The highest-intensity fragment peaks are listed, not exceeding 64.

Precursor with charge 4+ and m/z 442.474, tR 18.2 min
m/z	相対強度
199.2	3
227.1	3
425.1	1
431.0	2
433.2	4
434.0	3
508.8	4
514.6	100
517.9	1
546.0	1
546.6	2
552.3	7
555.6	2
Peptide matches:
- LISEGNHNKDNIEQR: 90%
Calculated monoisotopic mass: 1765.8707 Da | Share of listed intensity explained: 91% | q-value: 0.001
Peak assignments: 199.2 -> a2, 227.1 -> b2, 433.2 -> b8^2+, 508.8 -> y8^2+, 514.6 -> y13^3+, 552.3 -> y14^3+

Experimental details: Biological source: Magallana gigas. Experimental condition: material: gill mitochondria. Cleavage enzyme: trypsin. For these spectra the fragmentation method was CID. Fragment m/z values are accurate only to about 0.5.